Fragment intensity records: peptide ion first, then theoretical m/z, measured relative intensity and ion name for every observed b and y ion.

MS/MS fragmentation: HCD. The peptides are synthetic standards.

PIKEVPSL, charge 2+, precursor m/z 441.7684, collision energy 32
132.10 78 y1
211.14 30 b2
219.13 39 y2
284.18 7 b5(2+)
316.19 100 y3
332.71 19 b6(2+)
339.24 20 b3
376.22 15 b7(2+)
415.26 9 y4
468.28 76 b4
567.35 79 b5
672.39 35 y6
751.43 20 b7
785.48 18 y7

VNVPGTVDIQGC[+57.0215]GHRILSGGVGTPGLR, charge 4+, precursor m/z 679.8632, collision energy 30
175.12 5 y1
214.12 100 b2
221.64 4 y4(2+)
313.19 14 b3
442.28 7 y4
600.35 7 y6
641.88 4 y13(2+)
717.05 2 y21(3+)
738.92 2 y15(2+)
769.74 7 y23(3+)
802.09 80 y24(3+)
810.42 4 b25(3+)
813.46 4 y9
818.94 2 y16(2+)
835.11 4 y25(3+)
847.45 20 y17(2+)
900.49 9 y10
911.48 14 y18(2+)
968.02 16 y19(2+)
1025.53 14 y20(2+)
1075.07 7 y21(2+)
1125.59 4 y22(2+)
1154.10 4 y23(2+)

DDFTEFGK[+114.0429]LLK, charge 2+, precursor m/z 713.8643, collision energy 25
147.11 29 y1
231.06 18 b2
260.20 17 y2
373.28 20 y3
378.13 33 b3
410.26 1 y6(2+)
474.78 2 y7(2+)
479.18 30 b4
525.30 14 y8(2+)
598.84 51 y9(2+)
608.22 17 b5
615.42 9 y4
656.35 8 y10(2+)
672.44 70 y5
755.29 13 b6
812.31 3 b7
819.51 100 y6
948.55 78 y7
1049.60 78 y8
1054.45 9 b8
1167.53 9 b9
1196.67 9 y9
1280.62 17 b10

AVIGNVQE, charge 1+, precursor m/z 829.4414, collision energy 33
171.11 100 b2
276.12 97 y2
284.20 43 b3
341.22 46 b4
375.19 34 y3
455.26 99 b5
546.25 7 y5
554.33 86 b6
659.34 15 y6

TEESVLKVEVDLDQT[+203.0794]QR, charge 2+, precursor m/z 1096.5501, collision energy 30
231.10 39 b2
360.14 20 b3
447.17 17 b4
546.24 37 b5
735.36 52 y4
767.39 14 y11(2+)
886.49 70 b8
963.47 51 y6
1015.53 23 b9
1078.50 19 y7
1177.57 21 y8
1229.63 19 b11
1306.61 84 y9
1405.68 100 y10
1533.78 41 y11
1646.86 22 y12

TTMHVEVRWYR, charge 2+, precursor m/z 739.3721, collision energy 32
175.12 100 y1
203.10 28 b2
338.18 12 y2
471.20 59 b4
504.27 8 y7(2+)
524.26 30 y3
570.27 29 b5
572.80 61 y8(2+)
638.32 59 y9(2+)
652.32 5 b10(2+)
688.85 22 y10(2+)
699.31 36 b6
779.43 54 y5
798.38 11 b7
908.47 24 y6
954.48 22 b8
1007.54 27 y7
1140.56 11 b9
1144.60 14 y8
1275.64 31 y9
1303.63 42 b10

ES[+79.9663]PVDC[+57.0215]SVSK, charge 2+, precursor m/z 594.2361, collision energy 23
147.11 13 y1
234.14 37 y2
297.05 34 b2
333.21 7 y3
420.25 20 y4
446.22 61 y8(2+)
493.17 6 b4
529.71 3 y9(2+)
580.28 41 y5
608.20 4 b5
695.30 100 y6
794.37 14 y7
891.42 49 y8
1058.42 1 y9

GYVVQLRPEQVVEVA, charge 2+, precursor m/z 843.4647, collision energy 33
189.12 36 y2
221.09 66 b2
318.17 5 y3
320.16 100 b3
417.23 3 y4
419.23 23 b4
521.79 3 b9(2+)
547.29 9 b5
585.82 61 b10(2+)
635.35 60 b11(2+)
660.37 13 b6
684.89 7 b12(2+)
749.41 5 b13(2+)
816.47 74 b7
913.53 1 b8
1026.56 15 y9
1042.57 20 b9
1139.64 11 y10
1170.63 53 b10
1267.70 12 y11
1269.69 58 b11
1366.77 9 y12
1368.76 34 b12
1497.81 42 b13

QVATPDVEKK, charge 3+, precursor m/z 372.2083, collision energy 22
138.11 2 y2(2+)
147.11 3 y1
228.13 3 b2
252.16 15 y4(2+)
275.21 8 y2
358.20 100 y6(2+)
400.22 4 b4
404.25 8 y3
408.73 23 y7(2+)
444.25 26 y8(2+)
484.76 5 b9(2+)
493.78 2 y9(2+)
503.32 10 y4
612.30 1 b6
618.35 8 y5
715.40 21 y6

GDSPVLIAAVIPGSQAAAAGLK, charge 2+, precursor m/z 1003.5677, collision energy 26
317.22 1 y3
357.14 1 b4
388.26 2 y4
456.21 5 b5
459.29 2 y5
530.33 2 y6
569.29 15 b6
601.37 1 y7
682.38 18 b7
753.41 12 b8
816.46 1 y9
824.45 19 b9
873.48 3 y10
923.52 26 b10
970.53 100 y11
1036.60 14 b11
1083.62 43 y12
1182.68 26 y13
1253.72 26 y14
1324.76 45 y15
1437.84 15 y16
1550.93 3 y17

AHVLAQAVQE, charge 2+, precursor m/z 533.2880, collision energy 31
148.06 24 y1
209.10 11 b2
276.12 50 y2
308.17 24 b3
310.68 18 b6(2+)
346.20 32 b7(2+)
375.19 4 y3
395.73 5 b8(2+)
421.26 15 b4
446.22 2 y4
492.29 20 b5
620.35 35 b6
691.39 100 b7
790.46 39 b8
918.52 4 b9

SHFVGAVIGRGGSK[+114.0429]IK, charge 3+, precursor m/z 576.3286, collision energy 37
147.11 19 y1
225.10 100 b2
260.20 7 y2
372.17 36 b3
471.24 2 b4
564.85 3 y10(2+)
599.29 3 b6
600.36 6 y11(2+)
628.88 24 y12(2+)
678.41 31 y13(2+)
703.41 4 y6
734.39 4 b14(2+)
751.94 22 y14(2+)
916.53 14 y8
1029.62 15 y9
1128.68 11 y10
1199.72 3 y11
1256.74 17 y12

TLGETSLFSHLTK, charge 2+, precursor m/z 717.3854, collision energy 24
147.11 8 y1
215.14 54 b2
248.16 15 y2
272.16 14 b3
361.24 9 y3
401.20 18 b4
466.76 1 y8(2+)
498.30 9 y4
502.25 7 b5
517.29 4 y9(2+)
581.81 6 y10(2+)
585.34 22 y5
589.28 3 b6
610.32 100 y11(2+)
644.33 1 b12(2+)
666.86 20 y12(2+)
702.37 4 b7
732.40 39 y6
845.49 15 y7
849.44 2 b8
932.52 34 y8
1033.57 49 y9
1073.53 7 b10
1162.61 8 y10
1186.61 10 b11
1219.63 92 y11
1287.66 6 b12
1332.72 1 y12